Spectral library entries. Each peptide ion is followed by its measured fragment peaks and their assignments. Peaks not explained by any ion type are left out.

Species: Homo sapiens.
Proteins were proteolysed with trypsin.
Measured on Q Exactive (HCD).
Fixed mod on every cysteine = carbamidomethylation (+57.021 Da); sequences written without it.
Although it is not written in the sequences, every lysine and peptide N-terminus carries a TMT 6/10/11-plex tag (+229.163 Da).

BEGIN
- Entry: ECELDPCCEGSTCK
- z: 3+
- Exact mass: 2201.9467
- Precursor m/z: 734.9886
133.043|8 imm C(cam)
230.095|12 int PC-CO
230.170|25 intact tag
258.090|12 int PC
262.085|1 int TC
268.656|3 y2++
290.081|2 int CE
321.068|2 int CC
347.101|3 int CEG
359.213|11 b1
376.275|24 y1
418.120|3 int PCC
450.109|2 int CCE
519.243|7 b2
536.306|28 y2
547.165|3 int PCCE
620.291|10 a3
637.353|18 y3
648.286|29 b3
724.386|9 y4
761.370|12 b4
781.408|29 y5
858.389|3 b5-H2O
876.396|100 b5
910.450|8 y6
1070.477|8 y7
1133.482|4 b7
END
Confidence: 99%

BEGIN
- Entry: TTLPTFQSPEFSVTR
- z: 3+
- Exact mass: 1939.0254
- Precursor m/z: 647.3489
120.081|72 imm F
158.092|5 y1-NH3
171.113|7 int PT-CO
175.119|16 y1
181.097|11 int PT-H2O
185.092|4 int SP
199.108|18 int PT
227.103|19 int PE
230.170|22 intact tag
259.140|8 y2-NH3
276.134|8 int FQ
276.166|5 y2
314.135|4 int SPE
331.218|12 b1
374.171|7 int PEF
404.270|5 a2
414.255|7 b2-H2O
418.219|6 y7++
432.266|49 b2
461.202|4 int SPEF
462.267|14 y4
517.355|21 a3
527.340|10 b3-H2O
545.350|100 b3
609.336|34 y5
642.403|5 b4
715.455|10 a5
720.362|4 y6-H2O
725.439|37 b5-H2O
738.378|17 y6
743.450|41 b5
835.431|58 y7
862.524|9 a6
890.517|8 b6
922.463|33 y8
1018.578|4 b7
1033.499|9 y9-NH3
1050.521|11 y9
END
Confidence: 99%

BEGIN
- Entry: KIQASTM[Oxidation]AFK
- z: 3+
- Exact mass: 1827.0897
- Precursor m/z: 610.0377
120.081|11 imm F
230.170|82 intact tag
294.217|15 b1++
350.759|14 b2++
376.276|43 y1
414.789|64 b3++
450.307|28 b4++
493.824|26 b5++
523.345|33 y2
535.341|8 b6-H2O++
544.348|19 b6++
587.427|12 b1
588.704|100 precursor-CH4SO+++
594.381|23 y3
677.419|26 y4-CH4SO
778.464|14 y5-CH4SO
865.503|13 y6-CH4SO
936.535|11 y7-CH4SO
1170.727|4 b7-CH4SO
1177.675|8 y9-CH4SO
END
Confidence: 99%